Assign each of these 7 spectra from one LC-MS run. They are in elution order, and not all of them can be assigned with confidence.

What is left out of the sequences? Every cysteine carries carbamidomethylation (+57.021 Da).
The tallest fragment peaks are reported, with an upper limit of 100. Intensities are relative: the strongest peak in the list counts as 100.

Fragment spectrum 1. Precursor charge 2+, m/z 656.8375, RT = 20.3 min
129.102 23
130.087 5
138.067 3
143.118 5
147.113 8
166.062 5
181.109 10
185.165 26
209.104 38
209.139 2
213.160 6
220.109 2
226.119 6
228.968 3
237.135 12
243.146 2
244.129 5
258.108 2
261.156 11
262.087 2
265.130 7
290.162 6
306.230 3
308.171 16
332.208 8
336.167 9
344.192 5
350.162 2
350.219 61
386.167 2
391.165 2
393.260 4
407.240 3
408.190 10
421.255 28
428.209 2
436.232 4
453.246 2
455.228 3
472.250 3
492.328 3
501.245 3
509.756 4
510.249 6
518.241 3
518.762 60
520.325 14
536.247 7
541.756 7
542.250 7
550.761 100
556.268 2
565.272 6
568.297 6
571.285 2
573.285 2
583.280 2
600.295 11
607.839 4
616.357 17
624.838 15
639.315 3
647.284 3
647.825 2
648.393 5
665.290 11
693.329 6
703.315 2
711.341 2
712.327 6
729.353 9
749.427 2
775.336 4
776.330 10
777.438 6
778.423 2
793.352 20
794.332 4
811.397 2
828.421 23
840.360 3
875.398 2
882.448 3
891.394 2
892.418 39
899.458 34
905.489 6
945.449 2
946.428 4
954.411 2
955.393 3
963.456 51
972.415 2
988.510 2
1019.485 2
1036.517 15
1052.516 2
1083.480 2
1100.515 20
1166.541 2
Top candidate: none found

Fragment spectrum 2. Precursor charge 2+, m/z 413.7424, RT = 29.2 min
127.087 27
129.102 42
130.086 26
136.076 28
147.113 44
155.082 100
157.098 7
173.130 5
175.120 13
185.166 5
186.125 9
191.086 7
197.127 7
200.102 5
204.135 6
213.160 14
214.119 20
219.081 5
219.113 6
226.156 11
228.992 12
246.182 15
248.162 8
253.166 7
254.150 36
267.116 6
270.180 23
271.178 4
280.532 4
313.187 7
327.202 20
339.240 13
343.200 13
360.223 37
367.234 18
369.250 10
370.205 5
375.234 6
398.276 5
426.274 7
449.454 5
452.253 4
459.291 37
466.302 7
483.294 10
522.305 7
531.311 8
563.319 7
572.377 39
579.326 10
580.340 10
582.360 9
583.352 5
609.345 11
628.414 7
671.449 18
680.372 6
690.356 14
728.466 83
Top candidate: none found

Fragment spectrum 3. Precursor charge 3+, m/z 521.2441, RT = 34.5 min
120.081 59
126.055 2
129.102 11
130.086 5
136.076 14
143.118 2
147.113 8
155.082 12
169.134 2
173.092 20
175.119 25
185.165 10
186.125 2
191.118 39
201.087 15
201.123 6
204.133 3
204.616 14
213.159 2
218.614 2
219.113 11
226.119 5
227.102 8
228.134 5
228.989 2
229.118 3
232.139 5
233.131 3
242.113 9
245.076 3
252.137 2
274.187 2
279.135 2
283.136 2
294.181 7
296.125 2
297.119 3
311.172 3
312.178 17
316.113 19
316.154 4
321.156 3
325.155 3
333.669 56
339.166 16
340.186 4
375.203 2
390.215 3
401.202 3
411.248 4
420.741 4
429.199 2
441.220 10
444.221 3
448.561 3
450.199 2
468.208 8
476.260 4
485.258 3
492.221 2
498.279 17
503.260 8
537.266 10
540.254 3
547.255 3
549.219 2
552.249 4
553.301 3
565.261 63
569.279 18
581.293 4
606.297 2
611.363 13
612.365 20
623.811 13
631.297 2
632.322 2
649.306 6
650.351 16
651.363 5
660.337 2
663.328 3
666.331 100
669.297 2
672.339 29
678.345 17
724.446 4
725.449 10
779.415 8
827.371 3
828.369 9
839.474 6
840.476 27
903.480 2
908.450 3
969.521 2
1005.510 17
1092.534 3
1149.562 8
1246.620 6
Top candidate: unidentified
Several fragments fit a peptide of similar m/z: AFPPGSPEIPQEHR (3+, m/z 521.26): y1 175.119, b2 219.113, y2 312.178, y3 441.220, y4 569.279, y5 666.331, y6 779.415, y8 1005.510, y10 1149.562, y11 1246.620

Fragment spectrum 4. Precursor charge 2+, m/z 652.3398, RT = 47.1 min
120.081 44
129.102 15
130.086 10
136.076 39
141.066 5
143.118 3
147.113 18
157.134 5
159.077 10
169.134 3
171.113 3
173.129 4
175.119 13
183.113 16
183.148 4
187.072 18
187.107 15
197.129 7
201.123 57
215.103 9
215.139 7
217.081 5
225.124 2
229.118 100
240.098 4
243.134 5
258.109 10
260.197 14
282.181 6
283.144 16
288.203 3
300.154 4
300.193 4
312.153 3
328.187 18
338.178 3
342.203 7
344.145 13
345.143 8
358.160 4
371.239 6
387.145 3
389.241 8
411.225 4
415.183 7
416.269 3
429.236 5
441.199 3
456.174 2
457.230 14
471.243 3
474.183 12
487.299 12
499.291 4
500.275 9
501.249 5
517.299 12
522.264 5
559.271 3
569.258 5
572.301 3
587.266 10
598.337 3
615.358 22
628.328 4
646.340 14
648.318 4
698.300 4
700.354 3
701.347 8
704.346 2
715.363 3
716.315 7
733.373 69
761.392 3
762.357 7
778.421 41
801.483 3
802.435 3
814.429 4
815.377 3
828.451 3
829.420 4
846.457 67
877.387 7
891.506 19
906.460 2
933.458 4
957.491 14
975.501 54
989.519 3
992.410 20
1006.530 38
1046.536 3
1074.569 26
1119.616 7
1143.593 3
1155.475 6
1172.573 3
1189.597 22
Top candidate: EVDKKEVEEAK, probability 30%
Identified fragments:
- y1-H2O, 129.102
- y1-NH3, 130.086
- y1, 147.113
- a2, 201.123
- b2, 229.118
- b3, 344.145
- y6, 704.346
- y7-H2O, 814.429
- b7, 828.451
- b8, 957.491

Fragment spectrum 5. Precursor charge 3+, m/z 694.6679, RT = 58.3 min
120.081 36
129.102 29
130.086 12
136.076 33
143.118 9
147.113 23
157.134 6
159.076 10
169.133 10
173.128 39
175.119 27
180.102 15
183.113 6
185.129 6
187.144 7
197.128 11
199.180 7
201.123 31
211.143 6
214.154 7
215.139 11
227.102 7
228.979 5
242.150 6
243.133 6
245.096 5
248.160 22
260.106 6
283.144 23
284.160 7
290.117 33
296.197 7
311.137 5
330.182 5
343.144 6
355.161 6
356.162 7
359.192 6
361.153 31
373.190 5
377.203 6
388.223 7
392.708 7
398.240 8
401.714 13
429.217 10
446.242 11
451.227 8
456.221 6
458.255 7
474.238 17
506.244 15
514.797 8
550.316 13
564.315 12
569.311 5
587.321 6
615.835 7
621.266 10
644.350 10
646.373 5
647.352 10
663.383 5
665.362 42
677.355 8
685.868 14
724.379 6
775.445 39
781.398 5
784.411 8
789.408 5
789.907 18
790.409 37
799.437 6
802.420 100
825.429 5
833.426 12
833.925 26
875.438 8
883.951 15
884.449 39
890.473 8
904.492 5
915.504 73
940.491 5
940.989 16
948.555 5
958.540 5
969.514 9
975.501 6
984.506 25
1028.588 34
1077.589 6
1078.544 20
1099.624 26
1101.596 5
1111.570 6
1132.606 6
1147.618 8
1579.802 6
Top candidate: unassigned
Several fragments fit a peptide of similar m/z: TGMALLHTLFER (2+, m/z 694.87): b2 159.076, y1 175.119, b3 290.117, b4 361.153, y3 451.227, b5 474.238, y4 564.315, b6 587.321, y5 665.362, b7 724.379, y6 802.420, b8 825.429, y7 915.504, y8 1028.588, y9 1099.624

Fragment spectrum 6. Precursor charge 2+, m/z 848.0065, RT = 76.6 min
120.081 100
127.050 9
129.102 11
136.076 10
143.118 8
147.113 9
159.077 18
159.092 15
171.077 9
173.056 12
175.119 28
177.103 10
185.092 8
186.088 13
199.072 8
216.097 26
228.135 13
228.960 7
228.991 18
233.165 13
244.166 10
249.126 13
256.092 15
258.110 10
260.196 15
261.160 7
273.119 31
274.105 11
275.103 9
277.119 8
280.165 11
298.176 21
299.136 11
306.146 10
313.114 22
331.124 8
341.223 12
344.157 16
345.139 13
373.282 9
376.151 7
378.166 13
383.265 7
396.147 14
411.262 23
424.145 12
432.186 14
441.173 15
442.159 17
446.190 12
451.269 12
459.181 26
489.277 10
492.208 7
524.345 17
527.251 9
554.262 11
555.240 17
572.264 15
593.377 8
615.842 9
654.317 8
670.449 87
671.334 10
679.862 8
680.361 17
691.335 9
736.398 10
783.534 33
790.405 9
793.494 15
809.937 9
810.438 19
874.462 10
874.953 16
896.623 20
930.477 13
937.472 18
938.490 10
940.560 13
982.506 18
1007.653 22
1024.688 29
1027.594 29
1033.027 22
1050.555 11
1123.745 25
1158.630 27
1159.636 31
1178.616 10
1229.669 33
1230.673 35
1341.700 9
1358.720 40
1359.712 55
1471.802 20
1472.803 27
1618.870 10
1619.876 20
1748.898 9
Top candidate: TGNADLIQIIPSLVLK, probability 90%
Backbone bonds with an ion: 7 of 15
Identified fragments:
- y1-H2O, 129.102
- y1, 147.113
- b2, 159.077
- b3-NH3, 256.092
- y2, 260.196
- b3, 273.119
- b4, 344.157
- b5-H2O, 441.173
- b5-NH3, 442.159
- b5, 459.181
- b6-H2O, 554.262
- b6-NH3, 555.240
- b6, 572.264
- y10, 1123.745

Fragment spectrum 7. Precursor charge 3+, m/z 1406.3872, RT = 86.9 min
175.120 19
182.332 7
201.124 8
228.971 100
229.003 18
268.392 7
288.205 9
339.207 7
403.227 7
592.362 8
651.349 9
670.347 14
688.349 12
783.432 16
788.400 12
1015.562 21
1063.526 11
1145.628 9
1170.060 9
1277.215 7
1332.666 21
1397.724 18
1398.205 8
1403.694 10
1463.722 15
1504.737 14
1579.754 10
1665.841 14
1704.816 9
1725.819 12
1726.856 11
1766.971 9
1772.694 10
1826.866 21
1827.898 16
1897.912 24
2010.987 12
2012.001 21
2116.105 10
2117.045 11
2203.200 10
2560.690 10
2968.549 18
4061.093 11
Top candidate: no peptide assigned

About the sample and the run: Conditions of this sample: organism: Metallosphaera javensis; material: whole cells; treatment: none (host monoculture). Peptides were produced with trypsin as the protease. Data were collected with HCD fragmentation on Orbitrap Exploris 480.